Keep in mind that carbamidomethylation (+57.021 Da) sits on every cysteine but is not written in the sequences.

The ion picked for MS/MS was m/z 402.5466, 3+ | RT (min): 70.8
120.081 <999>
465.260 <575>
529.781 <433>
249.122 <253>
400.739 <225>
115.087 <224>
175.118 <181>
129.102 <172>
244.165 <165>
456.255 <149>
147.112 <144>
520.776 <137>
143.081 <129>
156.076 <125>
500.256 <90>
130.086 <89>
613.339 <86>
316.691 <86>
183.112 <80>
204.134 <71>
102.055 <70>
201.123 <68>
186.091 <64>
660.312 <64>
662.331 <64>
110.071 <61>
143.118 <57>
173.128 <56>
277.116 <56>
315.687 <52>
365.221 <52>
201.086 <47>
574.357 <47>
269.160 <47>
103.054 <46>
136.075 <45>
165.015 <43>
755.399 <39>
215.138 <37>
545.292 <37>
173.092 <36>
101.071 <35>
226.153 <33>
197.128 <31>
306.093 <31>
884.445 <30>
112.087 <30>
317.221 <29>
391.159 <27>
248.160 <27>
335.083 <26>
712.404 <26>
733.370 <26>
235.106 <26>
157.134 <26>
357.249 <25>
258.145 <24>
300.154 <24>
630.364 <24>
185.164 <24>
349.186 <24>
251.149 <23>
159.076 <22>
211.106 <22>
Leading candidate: FEEAVIARDR 0.99
Formula: C52H84N16O17 | Calculated mass: 1204.6200 Da | Cleavages seen: 6 of 9 | From protein: Trafficking protein particle complex subunit 5 (TRAPPC5, Q8IUR0) | Protein positions: 174-183 | Protein's organism: Homo sapiens | Measured neutral mass: 1204.618 Da
Peak labels:
mz,ion
175.118,y(1)
630.364,y(5)
315.687,y(5)++
365.221,y(6)++
400.739,y(7)++
465.260,y(8)++
529.781,y(9)++
277.116,b(2)
500.256,y(4)-NH3
613.339,y(5)-NH3
712.404,y(6)-NH3
456.255,y(8)-H2O++
520.776,y(9)-H2O++
249.122,a(2)
173.092,internal-EA-CO
201.086,internal-EA
300.154,internal-EAV
102.055,Imm-E
112.087,Imm-R-NH3
120.081,Imm-F

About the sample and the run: Sample from Homo sapiens. Recorded for this sample: material: colorectal tissue, microdissected cells (FFPE); clinical group: normal mucosa. Peptides were generated by digestion with trypsin. These are HCD spectra.